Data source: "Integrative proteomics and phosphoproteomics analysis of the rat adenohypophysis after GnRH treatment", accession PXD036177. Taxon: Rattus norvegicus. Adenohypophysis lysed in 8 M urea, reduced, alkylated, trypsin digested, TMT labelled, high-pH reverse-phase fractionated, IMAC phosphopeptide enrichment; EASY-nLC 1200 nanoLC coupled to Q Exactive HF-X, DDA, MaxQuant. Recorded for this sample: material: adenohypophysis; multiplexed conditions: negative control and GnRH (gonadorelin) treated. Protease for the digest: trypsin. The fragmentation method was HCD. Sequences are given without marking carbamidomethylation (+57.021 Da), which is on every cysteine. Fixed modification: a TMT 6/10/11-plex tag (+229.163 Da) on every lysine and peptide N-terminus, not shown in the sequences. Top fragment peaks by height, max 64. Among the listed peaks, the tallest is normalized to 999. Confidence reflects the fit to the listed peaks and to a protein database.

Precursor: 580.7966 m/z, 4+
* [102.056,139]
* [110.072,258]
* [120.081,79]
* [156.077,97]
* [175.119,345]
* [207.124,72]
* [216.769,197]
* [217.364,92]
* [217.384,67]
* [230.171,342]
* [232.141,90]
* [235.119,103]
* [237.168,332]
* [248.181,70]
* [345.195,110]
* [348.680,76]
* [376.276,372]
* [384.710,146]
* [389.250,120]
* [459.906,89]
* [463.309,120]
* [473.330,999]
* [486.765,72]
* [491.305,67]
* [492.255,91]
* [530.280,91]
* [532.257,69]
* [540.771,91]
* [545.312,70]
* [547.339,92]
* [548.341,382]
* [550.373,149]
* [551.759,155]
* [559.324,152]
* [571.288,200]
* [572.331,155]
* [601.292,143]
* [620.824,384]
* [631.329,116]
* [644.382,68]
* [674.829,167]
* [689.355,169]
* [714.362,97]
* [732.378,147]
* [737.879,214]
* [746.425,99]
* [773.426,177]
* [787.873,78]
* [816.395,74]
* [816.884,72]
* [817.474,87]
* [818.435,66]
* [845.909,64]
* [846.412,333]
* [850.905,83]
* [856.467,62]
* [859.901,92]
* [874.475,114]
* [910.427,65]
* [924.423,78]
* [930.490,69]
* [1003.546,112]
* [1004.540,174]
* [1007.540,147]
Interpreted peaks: no assignments
Best hit: none found
Measured neutral mass: 2319.157 Da